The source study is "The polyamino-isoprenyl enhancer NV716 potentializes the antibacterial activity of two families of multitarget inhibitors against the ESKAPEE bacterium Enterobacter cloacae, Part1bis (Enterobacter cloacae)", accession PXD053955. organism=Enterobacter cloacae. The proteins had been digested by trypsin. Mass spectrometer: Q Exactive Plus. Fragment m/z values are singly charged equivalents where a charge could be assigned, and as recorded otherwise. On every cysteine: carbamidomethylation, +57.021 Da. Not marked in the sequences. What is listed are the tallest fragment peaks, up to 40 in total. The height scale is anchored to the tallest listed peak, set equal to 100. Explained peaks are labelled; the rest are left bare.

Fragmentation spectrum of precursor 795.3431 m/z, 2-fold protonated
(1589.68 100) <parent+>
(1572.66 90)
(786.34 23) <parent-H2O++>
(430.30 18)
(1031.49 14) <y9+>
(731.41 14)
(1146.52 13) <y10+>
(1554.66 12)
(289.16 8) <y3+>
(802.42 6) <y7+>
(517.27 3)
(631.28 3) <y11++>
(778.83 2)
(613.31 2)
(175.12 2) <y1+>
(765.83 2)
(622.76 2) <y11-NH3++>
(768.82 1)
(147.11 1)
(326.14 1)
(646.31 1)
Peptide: QAEDDNDREVEGGR - 0.99
PTMs: none
Chemical formula: C60H96N22O29
Theoretical neutral mass: 1588.6714 Da
Backbone bonds with an ion: 6 of 13
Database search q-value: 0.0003
Measured neutral mass: 1588.672 Da
Order taken from the database: Q1-E3, N6-D7, R8-E11